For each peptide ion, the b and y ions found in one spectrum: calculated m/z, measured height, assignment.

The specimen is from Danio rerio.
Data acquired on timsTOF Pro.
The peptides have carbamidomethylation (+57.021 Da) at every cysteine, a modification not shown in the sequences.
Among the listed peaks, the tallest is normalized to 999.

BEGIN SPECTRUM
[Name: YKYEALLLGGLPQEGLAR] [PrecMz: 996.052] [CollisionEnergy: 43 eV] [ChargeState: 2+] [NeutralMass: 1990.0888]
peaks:
246.156 80 <y2>
292.166 166 <b2>
359.240 144 <y3>
416.262 199 <y4>
455.229 204 <b3>
545.304 224 <y5>
584.271 276 <b4>
655.309 591 <b5>
673.363 58 <y6>
768.393 850 <b6>
770.416 839 <y7>
881.477 999 <b7>
883.500 251 <y8>
940.521 552 <y9>
994.561 566 <b8>
997.543 199 <y10>
1051.582 315 <b9>
1108.604 124 <b10>
1110.627 792 <y11>
1221.688 135 <b11>
1223.711 301 <y12>
1336.795 105 <y13>
1407.832 58 <y14>
1536.874 75 <y15>
END SPECTRUM

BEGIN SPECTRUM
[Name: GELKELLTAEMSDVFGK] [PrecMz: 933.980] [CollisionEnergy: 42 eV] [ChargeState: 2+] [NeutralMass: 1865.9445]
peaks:
204.134 970 <y2>
300.155 753 <b3>
428.250 507 <b4>
557.293 811 <b5>
565.298 492 <y5>
652.330 130 <y6>
670.377 999 <b6>
783.371 130 <y7>
783.461 652 <b7>
884.509 463 <b8>
912.413 304 <y8>
955.546 174 <b9>
983.450 521 <y9>
1084.498 130 <y10>
1084.589 130 <b10>
1197.582 782 <y11>
1439.709 536 <y13>
END SPECTRUM

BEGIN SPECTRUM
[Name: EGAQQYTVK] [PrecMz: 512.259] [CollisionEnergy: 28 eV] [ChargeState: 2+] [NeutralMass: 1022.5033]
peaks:
246.181 574 <y2>
347.229 344 <y3>
386.167 103 <b4>
510.292 999 <y4>
514.226 539 <b5>
638.351 609 <y5>
677.289 264 <b6>
766.409 448 <y6>
837.446 115 <y7>
894.468 126 <y8>
END SPECTRUM

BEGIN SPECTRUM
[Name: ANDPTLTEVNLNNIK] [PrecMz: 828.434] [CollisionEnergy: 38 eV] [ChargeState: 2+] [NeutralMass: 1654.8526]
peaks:
301.114 608 <b3>
488.283 391 <y4>
499.215 449 <b5>
612.299 999 <b6>
713.346 333 <b7>
715.410 348 <y6>
814.478 637 <y7>
943.521 130 <y8>
1044.568 753 <y9>
1157.652 275 <y10>
1258.700 130 <y11>
END SPECTRUM

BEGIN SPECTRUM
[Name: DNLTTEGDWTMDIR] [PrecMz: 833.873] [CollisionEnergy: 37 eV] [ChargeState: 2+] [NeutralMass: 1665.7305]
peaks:
230.077 961 <b2>
288.203 500 <y2>
343.161 999 <b3>
403.230 687 <y3>
444.209 849 <b4>
534.270 487 <y4>
545.257 400 <b5>
635.318 487 <y5>
674.299 262 <b6>
731.321 275 <b7>
821.397 999 <y6>
846.348 337 <b8>
936.424 300 <y7>
993.446 512 <y8>
1122.488 300 <y9>
1223.536 312 <y10>
1324.584 362 <y11>
1379.542 712 <b12>
END SPECTRUM

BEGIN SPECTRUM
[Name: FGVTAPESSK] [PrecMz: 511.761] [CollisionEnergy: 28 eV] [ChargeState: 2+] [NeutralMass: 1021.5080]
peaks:
234.145 270 <y2>
304.166 317 <b3>
321.177 469 <y3>
405.213 123 <b4>
450.219 289 <y4>
547.272 999 <y5>
618.309 450 <y6>
702.346 151 <b7>
719.357 885 <y7>
818.425 270 <y8>
875.447 365 <y9>
END SPECTRUM

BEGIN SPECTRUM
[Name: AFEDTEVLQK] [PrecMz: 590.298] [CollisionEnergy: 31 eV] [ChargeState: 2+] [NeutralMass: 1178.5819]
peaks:
275.171 164 <y2>
348.155 491 <b3>
388.255 999 <y3>
487.324 508 <y4>
616.366 213 <y5>
717.414 491 <y6>
832.441 442 <y7>
961.484 835 <y8>
END SPECTRUM

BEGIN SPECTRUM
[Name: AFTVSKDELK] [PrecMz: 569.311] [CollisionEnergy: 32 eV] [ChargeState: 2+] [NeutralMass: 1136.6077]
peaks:
219.113 349 <b2>
260.197 449 <y2>
320.160 403 <b3>
389.239 658 <y3>
504.266 372 <y4>
506.261 287 <b5>
632.361 519 <y5>
634.356 333 <b6>
719.393 999 <y6>
749.383 318 <b7>
818.462 929 <y7>
878.425 395 <b8>
919.509 449 <y8>
991.509 163 <b9>
1066.578 287 <y9>
END SPECTRUM